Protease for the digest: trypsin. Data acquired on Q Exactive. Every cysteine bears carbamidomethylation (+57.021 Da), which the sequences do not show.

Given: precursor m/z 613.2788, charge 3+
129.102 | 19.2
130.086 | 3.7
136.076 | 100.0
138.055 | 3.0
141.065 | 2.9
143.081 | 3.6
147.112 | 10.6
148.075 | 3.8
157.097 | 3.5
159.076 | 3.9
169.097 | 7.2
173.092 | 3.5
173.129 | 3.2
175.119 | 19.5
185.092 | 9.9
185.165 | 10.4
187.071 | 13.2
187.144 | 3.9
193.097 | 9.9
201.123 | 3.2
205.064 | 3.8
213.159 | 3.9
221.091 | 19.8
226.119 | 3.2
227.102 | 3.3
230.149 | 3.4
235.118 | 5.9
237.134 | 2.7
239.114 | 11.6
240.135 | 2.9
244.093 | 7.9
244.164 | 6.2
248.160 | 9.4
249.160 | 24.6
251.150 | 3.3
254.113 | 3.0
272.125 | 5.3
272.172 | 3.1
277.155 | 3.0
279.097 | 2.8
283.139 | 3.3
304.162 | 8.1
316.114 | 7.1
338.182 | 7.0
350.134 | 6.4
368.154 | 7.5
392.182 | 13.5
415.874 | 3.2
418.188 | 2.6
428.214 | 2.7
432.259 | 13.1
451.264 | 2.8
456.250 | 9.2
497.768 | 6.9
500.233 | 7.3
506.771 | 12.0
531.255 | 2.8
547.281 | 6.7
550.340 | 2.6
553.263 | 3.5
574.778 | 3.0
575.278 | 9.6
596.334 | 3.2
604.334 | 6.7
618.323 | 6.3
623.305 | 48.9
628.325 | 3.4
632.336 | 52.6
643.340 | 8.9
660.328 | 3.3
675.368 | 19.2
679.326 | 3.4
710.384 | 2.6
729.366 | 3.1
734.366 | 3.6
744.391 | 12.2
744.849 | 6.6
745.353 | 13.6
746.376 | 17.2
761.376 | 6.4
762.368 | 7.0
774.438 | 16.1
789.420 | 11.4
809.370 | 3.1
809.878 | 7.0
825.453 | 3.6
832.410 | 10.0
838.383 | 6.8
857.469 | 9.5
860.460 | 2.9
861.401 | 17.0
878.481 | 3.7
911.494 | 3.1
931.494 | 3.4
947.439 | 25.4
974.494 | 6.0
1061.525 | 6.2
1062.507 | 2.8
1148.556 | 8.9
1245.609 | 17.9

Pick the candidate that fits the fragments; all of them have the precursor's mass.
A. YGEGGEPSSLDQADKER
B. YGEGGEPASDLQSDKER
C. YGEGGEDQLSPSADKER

Choose A, YGEGGEPSSLDQADKER.

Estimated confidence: 99%
Fragment annotation:
- 136.08: imm(Y)
- 623.31: y_11^2+
- 221.09: b_2
- 175.12: y_1
- 1245.61: y_11
- 746.38: y_6
- 861.40: y_7
- 432.26: y_3
- 193.10: a_2
- 1148.56: y_10
- 304.16: y_2
- 244.09: GEG internal
- 500.23: PSSLD internal
- 547.28: y_4
- 744.85: y_14^2+
- 350.13: b_3
- 618.32: y_5
- 1061.53: y_9
- 974.49: y_8
- 272.13: PSS internal
- 679.33: y_12-17^2+
- 809.37: y_15^2+
- 729.37: y_6-17
- 574.78: y_10^2+
- 254.11: PSS-18 internal
- 531.26: y_9^2+
- 428.21: LDQA internal